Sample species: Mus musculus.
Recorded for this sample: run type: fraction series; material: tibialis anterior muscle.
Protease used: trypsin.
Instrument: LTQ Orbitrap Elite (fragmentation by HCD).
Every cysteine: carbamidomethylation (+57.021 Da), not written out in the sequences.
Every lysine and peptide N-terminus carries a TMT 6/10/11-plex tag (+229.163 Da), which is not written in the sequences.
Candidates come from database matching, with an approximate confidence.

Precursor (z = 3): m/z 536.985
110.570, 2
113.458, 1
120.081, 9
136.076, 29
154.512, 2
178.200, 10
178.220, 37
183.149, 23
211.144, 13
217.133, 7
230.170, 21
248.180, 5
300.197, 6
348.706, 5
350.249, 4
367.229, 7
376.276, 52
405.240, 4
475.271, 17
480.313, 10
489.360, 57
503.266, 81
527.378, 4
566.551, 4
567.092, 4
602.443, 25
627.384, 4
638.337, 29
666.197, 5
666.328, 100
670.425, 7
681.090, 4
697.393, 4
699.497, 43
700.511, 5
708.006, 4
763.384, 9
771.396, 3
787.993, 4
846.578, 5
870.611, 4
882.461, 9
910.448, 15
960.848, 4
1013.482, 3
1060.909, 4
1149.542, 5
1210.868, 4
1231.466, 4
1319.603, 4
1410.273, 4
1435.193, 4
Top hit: SGEYPFPLIK
Confidence: 0.99
Runners-up: none close
Mods: only the fixed ones | Matched intensity: 74% | Bonds covered: 7 of 9 | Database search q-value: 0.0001 | Protein: Medium-chain specific acyl-CoA dehydrogenase, mitochondrial (Acadm, P45952) | Organism: Mus musculus | Measured neutral mass: 1607.933 Da | Residues the ladder does not order: S1-E3
Peak assignments:
110.570, 2 [unknown]
113.458, 1 [unknown]
120.081, 9 [imm(F)]
136.076, 29 [imm(Y)]
154.512, 2 [unknown]
178.200, 10 [unknown]
178.220, 37 [unknown]
183.149, 23 [int PL-CO]
211.144, 13 [int PL]
217.133, 7 [unknown]
230.170, 21 [intact tag]
248.180, 5 [unknown]
300.197, 6 [unknown]
348.706, 5 [unknown]
350.249, 4 [y4^2+]
367.229, 7 [unknown]
376.276, 52 [y1]
405.240, 4 [unknown]
475.271, 17 [a3]
480.313, 10 [unknown]
489.360, 57 [y2]
503.266, 81 [b3]
527.378, 4 [unknown]
566.551, 4 [unknown]
567.092, 4 [unknown]
602.443, 25 [y3]
627.384, 4 [unknown]
638.337, 29 [a4]
666.197, 5 [unknown]
666.328, 100 [b4]
670.425, 7 [unknown]
681.090, 4 [unknown]
697.393, 4 [unknown]
699.497, 43 [y4]
700.511, 5 [unknown]
708.006, 4 [unknown]
763.384, 9 [b5]
771.396, 3 [unknown]
787.993, 4 [unknown]
846.578, 5 [unknown]
870.611, 4 [unknown]
882.461, 9 [a6]
910.448, 15 [b6]
960.848, 4 [unknown]
1013.482, 3 [unknown]
1060.909, 4 [unknown]
1149.542, 5 [unknown]
1210.868, 4 [unknown]
1231.466, 4 [unknown]
1319.603, 4 [unknown]
1410.273, 4 [unknown]
1435.193, 4 [unknown]